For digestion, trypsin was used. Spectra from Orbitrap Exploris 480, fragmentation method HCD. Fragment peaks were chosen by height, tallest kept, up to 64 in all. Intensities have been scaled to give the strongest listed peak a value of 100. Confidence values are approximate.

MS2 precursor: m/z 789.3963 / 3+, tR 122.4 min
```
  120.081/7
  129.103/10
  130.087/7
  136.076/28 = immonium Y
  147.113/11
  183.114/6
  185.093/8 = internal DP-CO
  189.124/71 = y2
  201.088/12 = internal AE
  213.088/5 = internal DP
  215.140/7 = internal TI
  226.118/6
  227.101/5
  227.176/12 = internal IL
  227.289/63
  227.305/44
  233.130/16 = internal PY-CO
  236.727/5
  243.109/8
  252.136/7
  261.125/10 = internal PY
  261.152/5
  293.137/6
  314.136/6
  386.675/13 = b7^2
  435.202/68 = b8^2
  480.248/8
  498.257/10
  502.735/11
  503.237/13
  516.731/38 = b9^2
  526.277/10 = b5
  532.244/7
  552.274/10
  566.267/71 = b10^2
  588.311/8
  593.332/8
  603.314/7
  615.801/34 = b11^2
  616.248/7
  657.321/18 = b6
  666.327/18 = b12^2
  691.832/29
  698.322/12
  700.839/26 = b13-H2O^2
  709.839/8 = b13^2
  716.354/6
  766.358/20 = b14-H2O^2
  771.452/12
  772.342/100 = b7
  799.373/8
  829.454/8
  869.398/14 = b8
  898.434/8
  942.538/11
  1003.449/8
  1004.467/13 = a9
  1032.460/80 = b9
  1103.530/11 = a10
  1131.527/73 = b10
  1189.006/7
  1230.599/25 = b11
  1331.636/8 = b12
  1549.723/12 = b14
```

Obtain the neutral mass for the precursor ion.
2365.167 Da = 3 × (m/z − 1.00728).

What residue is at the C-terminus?
G = glycine.

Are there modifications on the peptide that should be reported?
No, none.

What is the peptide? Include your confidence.
RPASNMDPYVVTSMIAETTILG [0.99]

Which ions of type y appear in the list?
y2.

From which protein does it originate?
Glutamine synthetase cytosolic isozyme 1-3 (GLN1-3, Q9LVI8), residues 333 to 354.

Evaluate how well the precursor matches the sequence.
Calc. m/z 789.3959, error +0.5 ppm.